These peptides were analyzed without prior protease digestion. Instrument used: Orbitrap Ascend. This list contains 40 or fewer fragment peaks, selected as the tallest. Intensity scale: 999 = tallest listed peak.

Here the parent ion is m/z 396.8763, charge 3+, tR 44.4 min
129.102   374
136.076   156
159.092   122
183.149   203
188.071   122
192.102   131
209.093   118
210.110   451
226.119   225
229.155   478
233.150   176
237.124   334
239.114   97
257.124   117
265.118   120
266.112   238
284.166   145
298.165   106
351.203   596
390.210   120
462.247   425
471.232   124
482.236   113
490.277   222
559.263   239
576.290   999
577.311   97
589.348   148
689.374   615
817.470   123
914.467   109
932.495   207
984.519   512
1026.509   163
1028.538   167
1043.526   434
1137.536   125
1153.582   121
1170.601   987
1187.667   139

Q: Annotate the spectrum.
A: y3 = 462.25, y4 = 576.29, y5 = 689.37, y6 = 817.47, y7 = 932.50, b2 = 257.12, b8 = 984.52, y4-NH3 = 559.26, y8-NH3 = 1043.53, b2-H2O = 239.11, b4-H2O = 482.24, b5-H2O²⁺ = 298.17, immonium W = 159.09

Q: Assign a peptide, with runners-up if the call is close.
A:
1) QQDKLNTRW (99%)

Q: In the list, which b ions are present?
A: b2 and b8.

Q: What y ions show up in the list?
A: y3, y4, y5, y6 and y7.

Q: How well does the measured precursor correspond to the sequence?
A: Compared with the calculated m/z (396.8755), the error amounts to +2.0 ppm.

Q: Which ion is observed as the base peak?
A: The peak at m/z 576.290 belongs to y4, i.e. the last 4 residues (NTRW), charge 1+.